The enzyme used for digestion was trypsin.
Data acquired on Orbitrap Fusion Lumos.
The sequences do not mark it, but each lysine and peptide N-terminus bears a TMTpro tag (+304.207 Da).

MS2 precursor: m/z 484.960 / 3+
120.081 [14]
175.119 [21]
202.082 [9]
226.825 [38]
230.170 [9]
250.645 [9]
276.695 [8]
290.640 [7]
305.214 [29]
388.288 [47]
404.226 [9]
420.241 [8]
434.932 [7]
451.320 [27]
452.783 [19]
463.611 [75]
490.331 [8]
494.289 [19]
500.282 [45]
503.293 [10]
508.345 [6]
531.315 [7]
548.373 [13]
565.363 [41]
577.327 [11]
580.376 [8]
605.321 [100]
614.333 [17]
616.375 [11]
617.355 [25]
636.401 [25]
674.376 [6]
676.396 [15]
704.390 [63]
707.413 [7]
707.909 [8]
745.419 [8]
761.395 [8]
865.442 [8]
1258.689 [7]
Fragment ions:
m/z 605.321: b3+
m/z 704.390: b4+
m/z 565.363: y2+
m/z 305.214: intact tag
m/z 451.320: y1+
m/z 636.401: y3+
m/z 676.396: a4+
m/z 577.327: a3+
m/z 420.241: b1+
Best hit: DGQVLANK
Conf.: 0.99
Other contenders: none close
Monoisotopic mass: 1451.8593 Da | Matched intensity: 39% | Bond coverage: 6 of 7 | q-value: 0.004 | Neutral mass: 1451.858 Da | Order not fixed by the main ion series: G2-Q3